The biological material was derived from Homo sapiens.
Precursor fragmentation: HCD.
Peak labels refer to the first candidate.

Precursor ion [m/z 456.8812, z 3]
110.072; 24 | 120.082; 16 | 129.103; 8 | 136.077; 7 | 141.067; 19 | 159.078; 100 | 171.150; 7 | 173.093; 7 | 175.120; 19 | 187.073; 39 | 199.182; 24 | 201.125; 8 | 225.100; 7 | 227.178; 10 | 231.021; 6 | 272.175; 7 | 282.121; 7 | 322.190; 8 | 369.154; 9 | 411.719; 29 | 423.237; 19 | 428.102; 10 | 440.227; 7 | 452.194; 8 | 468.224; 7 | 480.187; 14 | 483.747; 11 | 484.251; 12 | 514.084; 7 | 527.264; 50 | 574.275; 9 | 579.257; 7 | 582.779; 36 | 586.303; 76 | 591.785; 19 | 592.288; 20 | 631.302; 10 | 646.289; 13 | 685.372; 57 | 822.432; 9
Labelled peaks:
y1 +R	175.120
y2 +F	322.190
y3 +T	423.237
y4 +Y	586.303
y5 +V	685.372
y6 +H	822.432
y6²⁺	411.719
y8²⁺ +GS	483.747
y9²⁺ +S	527.264
y10²⁺ +E	591.785
b2 +DA	187.073
y10-H2O²⁺	582.779
a2	159.078
int. SH	225.100
int. GSH	282.121
int. SGSH	369.154
immonium H	110.072
immonium F	120.082
immonium Y	136.077
y8²⁺ iso1	484.251
y10²⁺ iso1	592.288
Best candidate: DAESGSHVYTFR
Posterior probability: 99%
Formula: C59H85N17O21; Calculated mass: 1367.6106 Da; Precursor mass error: +8.2 ppm; Order not shown by the fragments: D1-A2, G5-S6